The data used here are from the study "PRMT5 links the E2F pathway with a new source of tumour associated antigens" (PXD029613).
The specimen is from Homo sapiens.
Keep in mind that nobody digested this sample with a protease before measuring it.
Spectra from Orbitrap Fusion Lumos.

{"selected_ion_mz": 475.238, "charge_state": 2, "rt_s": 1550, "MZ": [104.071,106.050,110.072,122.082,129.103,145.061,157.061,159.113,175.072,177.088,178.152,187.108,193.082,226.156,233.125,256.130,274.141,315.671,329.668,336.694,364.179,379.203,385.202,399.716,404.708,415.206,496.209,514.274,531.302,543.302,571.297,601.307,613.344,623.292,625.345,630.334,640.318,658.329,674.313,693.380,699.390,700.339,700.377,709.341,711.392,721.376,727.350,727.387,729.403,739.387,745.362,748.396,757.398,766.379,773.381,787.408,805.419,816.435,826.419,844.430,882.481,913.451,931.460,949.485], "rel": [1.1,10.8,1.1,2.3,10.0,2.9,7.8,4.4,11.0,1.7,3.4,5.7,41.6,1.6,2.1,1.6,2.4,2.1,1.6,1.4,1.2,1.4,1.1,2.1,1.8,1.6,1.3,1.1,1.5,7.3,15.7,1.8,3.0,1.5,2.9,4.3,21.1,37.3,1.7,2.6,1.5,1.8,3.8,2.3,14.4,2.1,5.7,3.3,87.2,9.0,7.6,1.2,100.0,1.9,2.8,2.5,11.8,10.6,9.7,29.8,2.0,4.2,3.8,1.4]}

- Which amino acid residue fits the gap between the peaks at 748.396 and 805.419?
  Gap: 57.023 | Match: glycine (G) | Residue mass: 57.021

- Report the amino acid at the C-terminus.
  Residue: serine (S).

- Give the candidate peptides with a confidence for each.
  GSGGRGVSVSS
Estimated probability: 0.99

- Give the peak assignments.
  106.050 -> y1; 145.061 -> b2; 159.113 -> internal VS-CO; 175.072 -> y2-H2O; 187.108 -> internal VS; 193.082 -> y2; 274.141 -> y3-H2O; 329.668 -> b8++; 379.203 -> b9++; 415.206 -> b5; 543.302 -> a7; 571.297 -> b7; 630.334 -> a8; 640.318 -> b8-H2O; 658.329 -> b8; 729.403 -> a9; 739.387 -> b9-H2O; 748.396 -> y8; 757.398 -> b9; 787.408 -> y9-H2O; 805.419 -> y9; 816.435 -> a10; 826.419 -> b10-H2O; 844.430 -> b10

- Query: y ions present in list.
  y1, y2, y8 and y9.

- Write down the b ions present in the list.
  b2, b5, b7, b8, b9 and b10.

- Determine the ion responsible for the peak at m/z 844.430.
  m/z 844.430 is due to b10, that is, the first 10 residues (GSGGRGVSVS), charge 1+.

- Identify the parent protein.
  Keratin, type I cytoskeletal 19 (KRT19, P08727), residues 39 to 49.